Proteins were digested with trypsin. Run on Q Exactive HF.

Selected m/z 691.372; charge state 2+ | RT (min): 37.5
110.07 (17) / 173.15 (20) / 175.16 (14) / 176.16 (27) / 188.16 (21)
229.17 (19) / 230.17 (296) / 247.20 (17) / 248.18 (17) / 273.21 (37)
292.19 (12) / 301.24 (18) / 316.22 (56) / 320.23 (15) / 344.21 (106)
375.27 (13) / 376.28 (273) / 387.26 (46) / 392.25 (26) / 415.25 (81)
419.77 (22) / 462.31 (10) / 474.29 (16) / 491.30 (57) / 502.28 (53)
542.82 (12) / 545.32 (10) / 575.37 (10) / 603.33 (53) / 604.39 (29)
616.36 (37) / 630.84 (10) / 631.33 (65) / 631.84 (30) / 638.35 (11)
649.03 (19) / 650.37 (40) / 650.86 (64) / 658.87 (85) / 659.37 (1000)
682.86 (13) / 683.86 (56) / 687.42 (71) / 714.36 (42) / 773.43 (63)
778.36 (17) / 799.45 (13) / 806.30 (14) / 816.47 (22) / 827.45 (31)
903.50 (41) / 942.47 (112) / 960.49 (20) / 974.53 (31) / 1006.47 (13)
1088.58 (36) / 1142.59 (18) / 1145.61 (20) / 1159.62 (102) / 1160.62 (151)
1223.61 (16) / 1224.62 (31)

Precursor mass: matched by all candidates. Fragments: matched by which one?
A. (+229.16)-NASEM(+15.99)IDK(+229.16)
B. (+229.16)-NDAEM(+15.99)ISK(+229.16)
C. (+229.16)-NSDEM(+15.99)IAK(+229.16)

A, peptide (+229.16)-NASEM(+15.99)IDK(+229.16). The number of matched b and y ions is 9 for A, 3 for B and 3 for C.

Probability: 0.99
Peak annotations: 230.17 whole tag, 316.22 a1, 344.21 b1, 376.28 y1, 387.26 a2, 415.25 b2, 474.29 a3, 491.30 y2, 502.28 b3, 603.33 a4, 604.39 y3, 631.33 b4, 659.37 precursor-CH4SO(2+), 682.86 precursor-NH3(2+), 687.42 y4-CH4SO, 714.36 b5-CH4SO, 778.36 b5, 816.47 y5-CH4SO, 827.45 b6-CH4SO, 903.50 y6-CH4SO, 942.47 b7-CH4SO, 974.53 y7-CH4SO, 1006.47 b7